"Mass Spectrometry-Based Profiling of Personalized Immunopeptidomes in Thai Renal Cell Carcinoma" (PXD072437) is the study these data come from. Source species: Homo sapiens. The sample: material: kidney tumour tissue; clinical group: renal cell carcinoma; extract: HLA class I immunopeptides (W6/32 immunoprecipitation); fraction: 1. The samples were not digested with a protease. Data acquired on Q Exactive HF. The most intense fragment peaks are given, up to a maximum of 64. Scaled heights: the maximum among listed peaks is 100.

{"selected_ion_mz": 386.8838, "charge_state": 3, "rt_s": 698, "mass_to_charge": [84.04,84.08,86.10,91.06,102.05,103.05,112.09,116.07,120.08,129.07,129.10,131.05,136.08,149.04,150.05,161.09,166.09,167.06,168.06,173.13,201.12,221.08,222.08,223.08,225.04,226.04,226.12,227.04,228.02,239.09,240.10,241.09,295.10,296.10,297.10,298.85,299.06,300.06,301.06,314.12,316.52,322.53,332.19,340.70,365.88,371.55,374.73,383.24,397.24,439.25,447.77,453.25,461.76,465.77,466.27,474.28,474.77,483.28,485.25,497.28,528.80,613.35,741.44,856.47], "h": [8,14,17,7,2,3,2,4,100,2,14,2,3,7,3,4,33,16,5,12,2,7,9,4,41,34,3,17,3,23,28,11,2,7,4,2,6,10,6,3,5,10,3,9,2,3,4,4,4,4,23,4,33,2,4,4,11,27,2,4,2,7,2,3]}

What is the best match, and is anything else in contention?
* [-17.0265]-QQRKRLEAF	98%

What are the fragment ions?
- a1, 84.04
- K-NH3 immonium, 84.08
- L/I immonium, 86.10
- E immonium, 102.05
- R-NH3 immonium, 112.09
- F immonium, 120.08
- y1, 166.09
- b2-H2O, 222.08
- b2, 240.10
- b5-NH3++, 332.19
- b5++, 340.70
- b6++, 397.24
- b7-NH3++, 453.25
- b7++, 461.76
- b8++, 497.28

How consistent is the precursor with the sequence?
Computed m/z 386.8841, giving -0.8 ppm error.

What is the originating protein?
Dual specificity mitogen-activated protein kinase kinase 1 (MAP2K1, Q02750), residues 45 to 53.